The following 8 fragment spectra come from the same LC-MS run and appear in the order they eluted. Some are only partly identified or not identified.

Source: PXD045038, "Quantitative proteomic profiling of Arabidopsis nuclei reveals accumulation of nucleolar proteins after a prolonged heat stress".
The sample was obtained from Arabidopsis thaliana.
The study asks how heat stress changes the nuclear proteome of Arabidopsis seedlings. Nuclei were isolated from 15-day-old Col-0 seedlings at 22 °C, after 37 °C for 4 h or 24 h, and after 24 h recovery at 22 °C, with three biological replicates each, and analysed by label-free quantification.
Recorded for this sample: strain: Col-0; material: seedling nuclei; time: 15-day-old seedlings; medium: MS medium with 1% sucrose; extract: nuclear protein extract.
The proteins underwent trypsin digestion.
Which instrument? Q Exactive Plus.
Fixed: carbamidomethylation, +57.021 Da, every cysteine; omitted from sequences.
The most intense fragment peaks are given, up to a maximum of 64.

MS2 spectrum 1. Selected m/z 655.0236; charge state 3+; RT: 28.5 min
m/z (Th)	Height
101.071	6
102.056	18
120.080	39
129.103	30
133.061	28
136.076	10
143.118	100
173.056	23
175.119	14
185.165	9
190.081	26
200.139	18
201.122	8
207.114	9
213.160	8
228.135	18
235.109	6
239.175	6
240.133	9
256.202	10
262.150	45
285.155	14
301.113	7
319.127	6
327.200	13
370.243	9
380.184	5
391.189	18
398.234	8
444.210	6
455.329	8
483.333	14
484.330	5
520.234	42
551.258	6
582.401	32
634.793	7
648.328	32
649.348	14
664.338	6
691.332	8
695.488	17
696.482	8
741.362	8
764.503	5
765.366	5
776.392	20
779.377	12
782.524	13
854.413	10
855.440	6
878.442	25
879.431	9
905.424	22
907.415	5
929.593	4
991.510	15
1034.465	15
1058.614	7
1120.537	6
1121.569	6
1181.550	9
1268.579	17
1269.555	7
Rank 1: IK[+14.0157]NIVISFEEQKEESR, 85%
PTMs: methylation on K2
Error: +3.4 ppm
Bond coverage: 14 of 15
Source protein: Small ribosomal subunit protein uS15c (rps15, P56805)
Protein's organism: Arabidopsis thaliana
Identified fragments:
* 175.119 = y1 +R
* 262.150 = y2 +S
* 391.189 = y3 +E
* 520.234 = y4 +E
* 648.328 = y5 +K
* 776.392 = y6 +Q
* 905.424 = y7 +E
* 1034.465 = y8 +E
* 1181.550 = y9 +F
* 1268.579 = y10 +S
* 634.793 = y10++
* 691.332 = y11++ +I
* 256.202 = b2 +IK[+14.0157]
* 370.243 = b3 +N
* 483.333 = b4 +I
* 582.401 = b5 +V
* 695.488 = b6 +I
* 782.524 = b7 +S
* 929.593 = b8 +F
* 1058.614 = b9 +E
* 380.184 = y6-NH3++
* 444.210 = y7-H2O++
* 239.175 = b2-NH3
* 764.503 = b7-H2O
* 649.348 = precursor-NH3+++
* 185.165 = int IV-CO
* 200.139 = int NI-CO
* 201.122 = int IS
* 207.114 = int SF-CO
* 213.160 = int IV
* 228.135 = int NI
* 235.109 = int SF
* 101.071 = imm(Q)
* 102.056 = imm(E)
* 120.080 = imm(F)

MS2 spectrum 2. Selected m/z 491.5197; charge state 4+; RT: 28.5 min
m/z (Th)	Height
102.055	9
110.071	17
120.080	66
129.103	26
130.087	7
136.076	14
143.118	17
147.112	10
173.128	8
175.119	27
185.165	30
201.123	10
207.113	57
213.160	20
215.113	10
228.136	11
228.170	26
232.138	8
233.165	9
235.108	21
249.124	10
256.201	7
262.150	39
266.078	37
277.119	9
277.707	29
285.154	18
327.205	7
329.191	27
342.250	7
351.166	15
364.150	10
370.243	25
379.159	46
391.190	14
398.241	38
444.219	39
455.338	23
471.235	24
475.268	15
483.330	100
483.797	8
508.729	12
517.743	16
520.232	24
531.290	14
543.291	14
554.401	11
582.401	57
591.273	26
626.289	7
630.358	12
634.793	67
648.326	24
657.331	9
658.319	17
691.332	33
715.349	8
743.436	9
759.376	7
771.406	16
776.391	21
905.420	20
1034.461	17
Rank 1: IK[+14.0157]NIVISFEEQKEESR, 90%
PTMs: methylation on K2
Error: +3.8 ppm
Bond coverage: 14 of 15
Source protein: Small ribosomal subunit protein uS15c (rps15, P56805)
Protein's organism: Arabidopsis thaliana
Identified fragments:
* 175.119 = y1 +R
* 262.150 = y2 +S
* 391.190 = y3 +E
* 520.232 = y4 +E
* 648.326 = y5 +K
* 776.391 = y6 +Q
* 905.420 = y7 +E
* 1034.461 = y8 +E
* 517.743 = y8++
* 591.273 = y9++ +F
* 634.793 = y10++ +S
* 691.332 = y11++ +I
* 256.201 = b2 +IK[+14.0157]
* 370.243 = b3 +N
* 483.330 = b4 +I
* 582.401 = b5 +V
* 759.376 = y6-NH3
* 444.219 = y7-H2O++
* 508.729 = y8-H2O++
* 626.289 = y10-NH3++
* 233.165 = b4-H2O++
* 342.250 = a3
* 554.401 = a5
* 173.128 = int IS-CO
* 185.165 = int IV-CO
* 201.123 = int IS
* 207.113 = int SF-CO
* 213.160 = int IV
* 235.108 = int SF
* 249.124 = int FE-CO
* 277.119 = int FE
* 364.150 = int SFE
* 102.055 = imm(E)
* 120.080 = imm(F)

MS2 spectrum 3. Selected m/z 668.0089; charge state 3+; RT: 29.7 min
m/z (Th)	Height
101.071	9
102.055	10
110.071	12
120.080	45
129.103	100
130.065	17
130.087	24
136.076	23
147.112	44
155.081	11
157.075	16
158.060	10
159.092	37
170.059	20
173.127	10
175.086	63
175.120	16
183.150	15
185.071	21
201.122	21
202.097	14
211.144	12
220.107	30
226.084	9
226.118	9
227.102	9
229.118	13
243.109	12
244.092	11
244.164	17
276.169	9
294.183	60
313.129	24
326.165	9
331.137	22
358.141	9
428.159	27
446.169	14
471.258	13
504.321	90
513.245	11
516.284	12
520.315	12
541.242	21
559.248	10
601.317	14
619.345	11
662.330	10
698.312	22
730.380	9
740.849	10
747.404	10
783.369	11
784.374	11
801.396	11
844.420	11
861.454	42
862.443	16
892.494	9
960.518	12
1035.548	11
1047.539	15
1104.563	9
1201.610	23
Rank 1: W[+15.9949]QDIKNPGSVNQDPIFK, 60%; or QW[+15.9949]DIKNPGSVNQDPIFK, 5%
The order of two neighbouring residues is in doubt.
Identified fragments, taking the likeliest candidate:
* 147.112 = y1 +K
* 294.183 = y2 +F
* 504.321 = y4 +PI
* 619.345 = y5 +D
* 747.404 = y6 +Q
* 861.454 = y7 +N
* 960.518 = y8 +V
* 1047.539 = y9 +S
* 1104.563 = y10 +G
* 1201.610 = y11 +P
* 601.317 = y11++
* 331.137 = b2 +W[+15.9949]Q
* 446.169 = b3 +D
* 559.248 = b4 +I
* 801.396 = b6 +KN
* 129.103 = y1-H2O
* 130.087 = y1-NH3
* 276.169 = y2-H2O
* 730.380 = y6-NH3
* 844.420 = y7-NH3
* 313.129 = b2-H2O
* 428.159 = b3-H2O
* 541.242 = b4-H2O
* 783.369 = b6-H2O
* 784.374 = b6-NH3
* 513.245 = b9-NH3++
* 740.849 = b13-H2O++
* 175.086 = a1
* 662.330 = precursor-NH3+++
* 155.081 = int PG
* 183.150 = int PI-CO
* 201.122 = int DI-CO
* 211.144 = int PI
* 229.118 = int DI
* 243.109 = int NQ
* 244.092 = int QD
* 471.258 = int DIKN
* 101.071 = imm(Q)
* 120.080 = imm(F)
* 159.092 = imm(W)

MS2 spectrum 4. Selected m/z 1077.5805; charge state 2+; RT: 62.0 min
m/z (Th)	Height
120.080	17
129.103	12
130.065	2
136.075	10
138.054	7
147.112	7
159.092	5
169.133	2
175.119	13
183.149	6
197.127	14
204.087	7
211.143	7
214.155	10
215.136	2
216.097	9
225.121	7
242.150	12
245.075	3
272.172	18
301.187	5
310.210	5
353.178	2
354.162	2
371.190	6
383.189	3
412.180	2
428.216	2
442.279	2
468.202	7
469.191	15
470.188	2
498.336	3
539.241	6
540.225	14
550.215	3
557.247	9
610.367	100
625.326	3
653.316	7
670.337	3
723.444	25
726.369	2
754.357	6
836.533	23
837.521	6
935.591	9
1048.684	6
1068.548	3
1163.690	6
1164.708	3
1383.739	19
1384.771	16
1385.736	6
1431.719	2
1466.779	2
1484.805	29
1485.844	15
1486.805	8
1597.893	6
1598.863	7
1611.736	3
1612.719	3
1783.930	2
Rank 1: QLEDALTGM[+31.9898]DLVIIPAGIPR, 90%
PTMs: dioxidation on M9
Error: +2.9 ppm
Bond coverage: 13 of 19
Identified fragments:
* 175.119 = y1 +R
* 272.172 = y2 +P
* 442.279 = y4 +GI
* 610.367 = y6 +PA
* 723.444 = y7 +I
* 836.533 = y8 +I
* 935.591 = y9 +V
* 1048.684 = y10 +L
* 1383.739 = y13 +GM[+31.9898]D
* 1484.805 = y14 +T
* 1597.893 = y15 +L
* 1783.930 = y17 +DA
* 242.150 = b2 +QL
* 371.190 = b3 +E
* 557.247 = b5 +DA
* 670.337 = b6 +L
* 1431.719 = b13
* 1466.779 = y14-H2O
* 225.121 = b2-NH3
* 353.178 = b3-H2O
* 354.162 = b3-NH3
* 468.202 = b4-H2O
* 469.191 = b4-NH3
* 539.241 = b5-H2O
* 540.225 = b5-NH3
* 653.316 = b6-NH3
* 754.357 = b7-NH3
* 214.155 = a2
* 183.149 = int IP-CO
* 197.127 = int LT-H2O
* 211.143 = int IP
* 215.136 = int LT
* 245.075 = int ED

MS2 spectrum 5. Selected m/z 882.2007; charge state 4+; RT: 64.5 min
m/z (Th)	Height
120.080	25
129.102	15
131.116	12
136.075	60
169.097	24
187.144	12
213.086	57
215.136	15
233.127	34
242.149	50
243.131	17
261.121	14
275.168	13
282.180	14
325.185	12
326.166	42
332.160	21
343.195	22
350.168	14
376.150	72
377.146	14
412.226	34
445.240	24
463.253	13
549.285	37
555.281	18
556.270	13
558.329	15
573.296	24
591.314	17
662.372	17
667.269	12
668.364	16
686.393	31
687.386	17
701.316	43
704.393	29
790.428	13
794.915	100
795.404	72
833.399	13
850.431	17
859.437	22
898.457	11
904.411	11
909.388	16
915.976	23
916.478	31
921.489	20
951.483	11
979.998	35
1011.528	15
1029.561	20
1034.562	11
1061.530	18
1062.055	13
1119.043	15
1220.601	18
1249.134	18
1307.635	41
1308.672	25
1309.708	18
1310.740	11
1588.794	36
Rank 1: IQTFTLPDLPYDYGALEPAISGEIMQIHHQK, 99%
PTMs: none
Error: +2.5 ppm
Bond coverage: 22 of 30
Identified fragments:
* 275.168 = y2 +QK
* 412.226 = y3 +H
* 549.285 = y4 +H
* 662.372 = y5 +I
* 790.428 = y6 +Q
* 921.489 = y7 +M
* 1034.562 = y8 +I
* 1220.601 = y10 +GE
* 1307.635 = y11 +S
* 794.915 = y14++ +PAI
* 859.437 = y15++ +E
* 573.296 = y15+++
* 915.976 = y16++ +L
* 951.483 = y17++ +A
* 979.998 = y18++ +G
* 1061.530 = y19++ +Y
* 1119.043 = y20++ +D
* 1249.134 = y22++ +PY
* 242.149 = b2 +IQ
* 343.195 = b3 +T
* 591.314 = b5 +FT
* 704.393 = b6 +L
* 916.478 = b8 +PD
* 1029.561 = b9 +L
* 129.102 = y1-H2O
* 850.431 = y15-H2O++
* 325.185 = b3-H2O
* 326.166 = b3-NH3
* 686.393 = b6-H2O
* 898.457 = b8-H2O
* 169.097 = int PA
* 187.144 = int TL-CO
* 213.086 = int PD
* 215.136 = int TL
* 233.127 = int PY-CO
* 243.131 = int LE
* 261.121 = int PY
* 282.180 = int PAI
* 332.160 = int TFT-H2O
* 350.168 = int TFT
* 376.150 = int PYD
* 463.253 = int TFTL
* 667.269 = int PYDYGA
* 701.316 = int PDLPYD
* 120.080 = imm(F)
* 136.075 = imm(Y)

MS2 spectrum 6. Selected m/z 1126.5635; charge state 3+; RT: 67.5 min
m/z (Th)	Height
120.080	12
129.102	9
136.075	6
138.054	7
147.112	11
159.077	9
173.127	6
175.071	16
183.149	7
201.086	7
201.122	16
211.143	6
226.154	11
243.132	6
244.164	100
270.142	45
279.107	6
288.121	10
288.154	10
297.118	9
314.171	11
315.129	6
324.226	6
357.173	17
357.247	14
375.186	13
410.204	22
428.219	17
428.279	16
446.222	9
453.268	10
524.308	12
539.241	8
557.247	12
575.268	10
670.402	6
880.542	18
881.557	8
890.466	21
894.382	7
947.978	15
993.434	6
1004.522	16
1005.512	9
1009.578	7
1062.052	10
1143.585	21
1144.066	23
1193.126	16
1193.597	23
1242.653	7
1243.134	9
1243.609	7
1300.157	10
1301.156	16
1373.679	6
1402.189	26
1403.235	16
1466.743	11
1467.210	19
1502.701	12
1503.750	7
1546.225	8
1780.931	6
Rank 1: SSLSAEGFDVVYDIN[+0.9840]GREAEEVEPILEALPK, 90%
PTMs: deamidation on N15
Error: +3.7 ppm
Bond coverage: 21 of 30
Identified fragments:
* 147.112 = y1 +K
* 244.164 = y2 +P
* 357.247 = y3 +L
* 428.279 = y4 +A
* 670.402 = y6 +LE
* 880.542 = y8 +PI
* 1009.578 = y9 +E
* 890.466 = y16++
* 947.978 = y17++ +N[+0.9840]
* 1004.522 = y18++ +I
* 1062.052 = y19++ +D
* 1143.585 = y20++ +Y
* 1193.126 = y21++ +V
* 1242.653 = y22++ +V
* 1300.157 = y23++ +D
* 1373.679 = y24++ +F
* 1402.189 = y25++ +G
* 1466.743 = y26++ +E
* 175.071 = b2 +SS
* 288.154 = b3 +L
* 375.186 = b4 +S
* 446.222 = b5 +A
* 575.268 = b6 +E
* 894.382 = b9 +GFD
* 993.434 = b10 +V
* 129.102 = y1-H2O
* 226.154 = y2-H2O
* 270.142 = b3-H2O
* 357.173 = b4-H2O
* 428.219 = b5-H2O
* 557.247 = b6-H2O
* 1467.210 = b27-NH3++
* 1502.701 = b28-NH3++
* 159.077 = int SA
* 173.127 = int SL-CO
* 183.149 = int PI-CO
* 201.086 = int AE
* 201.122 = int SL
* 211.143 = int PI
* 243.132 = int LE
* 314.171 = int DVV
* 324.226 = int PIL
* 453.268 = int EPIL
* 524.308 = int PILEA
* 120.080 = imm(F)
* 136.075 = imm(Y)

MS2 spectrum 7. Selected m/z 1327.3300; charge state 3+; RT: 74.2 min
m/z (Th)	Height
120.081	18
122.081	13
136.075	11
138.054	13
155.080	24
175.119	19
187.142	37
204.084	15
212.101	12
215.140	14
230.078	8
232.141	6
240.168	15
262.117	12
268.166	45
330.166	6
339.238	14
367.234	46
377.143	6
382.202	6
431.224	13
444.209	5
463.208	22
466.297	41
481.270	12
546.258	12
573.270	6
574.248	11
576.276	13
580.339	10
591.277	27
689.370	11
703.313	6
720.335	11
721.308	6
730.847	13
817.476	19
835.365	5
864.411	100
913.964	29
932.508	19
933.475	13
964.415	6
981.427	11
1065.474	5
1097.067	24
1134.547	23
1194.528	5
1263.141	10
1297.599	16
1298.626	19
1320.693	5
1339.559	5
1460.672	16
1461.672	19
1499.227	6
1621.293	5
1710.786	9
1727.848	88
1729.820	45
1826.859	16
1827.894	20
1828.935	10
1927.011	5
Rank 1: TIDNFFNETEQLAFNPGLVVPGIYYSDDKLLQCR picked at isotope +3, 98%
PTMs: only the fixed ones
Bond coverage: 18 of 33
Identified fragments:
* 175.119 = y1 +R
* 463.208 = y3 +QC
* 689.370 = y5 +LL
* 817.476 = y6 +K
* 932.508 = y7 +D
* 1134.547 = y9 +SD
* 1297.599 = y10 +Y
* 1460.672 = y11 +Y
* 730.847 = y11++
* 1727.848 = y14 +PGI
* 864.411 = y14++
* 913.964 = y15++ +V
* 1097.067 = y19++
* 1263.141 = y22++ +AFN
* 215.140 = b2 +TI
* 330.166 = b3 +D
* 444.209 = b4 +N
* 591.277 = b5 +F
* 981.427 = b8 +FNE
* 1339.559 = b11 +TEQ
* 1710.786 = y14-NH3
* 573.270 = b5-H2O
* 574.248 = b5-NH3
* 720.335 = b6-H2O
* 721.308 = b6-NH3
* 835.365 = b7-NH3
* 964.415 = b8-NH3
* 1065.474 = b9-NH3
* 187.142 = a2
* 155.080 = int PG
* 212.101 = int NP
* 230.078 = int DN
* 262.117 = int NF
* 268.166 = int PGL
* 367.234 = int PGLV
* 377.143 = int DNF
* 120.081 = imm(F)
* 136.075 = imm(Y)
* 1461.672 = y11 isotope

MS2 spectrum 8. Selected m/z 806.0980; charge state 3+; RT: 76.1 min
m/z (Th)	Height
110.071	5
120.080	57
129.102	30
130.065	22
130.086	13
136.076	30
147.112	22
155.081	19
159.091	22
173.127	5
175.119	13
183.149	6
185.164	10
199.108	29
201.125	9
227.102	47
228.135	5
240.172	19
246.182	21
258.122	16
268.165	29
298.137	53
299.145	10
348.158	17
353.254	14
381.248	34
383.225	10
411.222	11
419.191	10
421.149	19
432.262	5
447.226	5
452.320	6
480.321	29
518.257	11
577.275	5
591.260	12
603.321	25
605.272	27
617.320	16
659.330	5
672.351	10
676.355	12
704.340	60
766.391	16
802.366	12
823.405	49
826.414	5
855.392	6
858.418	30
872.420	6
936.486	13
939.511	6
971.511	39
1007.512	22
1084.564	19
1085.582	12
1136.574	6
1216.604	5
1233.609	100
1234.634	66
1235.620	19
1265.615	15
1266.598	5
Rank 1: WAM[+31.9898]LAVPGILVPEALGYGNWVK, 85%
PTMs: dioxidation on M3
Error: +2.5 ppm
Bond coverage: 17 of 21
Source protein: Chlorophyll a-b binding protein 6, chloroplastic (LHCA1, Q01667)
Protein's organism: Arabidopsis thaliana
Identified fragments:
* 147.112 = y1 +K
* 246.182 = y2 +V
* 432.262 = y3 +W
* 603.321 = y5 +GN
* 766.391 = y6 +Y
* 823.405 = y7 +G
* 936.486 = y8 +L
* 1007.512 = y9 +A
* 1136.574 = y10 +E
* 1233.609 = y11 +P
* 617.320 = y11++
* 258.122 = b2 +WA
* 421.149 = b3 +M[+31.9898]
* 605.272 = b5 +LA
* 704.340 = b6 +V
* 858.418 = b8 +PG
* 971.511 = b9 +I
* 1084.564 = b10 +L
* 129.102 = y1-H2O
* 130.086 = y1-NH3
* 1216.604 = y11-NH3
* 577.275 = a5
* 155.081 = int PG
* 199.108 = int PE-CO
* 227.102 = int PE
* 268.165 = int AVP
* 298.137 = int PEA
* 348.158 = int AM[+31.9898]L
* 381.248 = int LAVP
* 411.222 = int PEAL
* 419.191 = int AM[+31.9898]LA
* 447.226 = int M[+31.9898]LAV
* 136.076 = imm(Y)
* 159.091 = imm(W)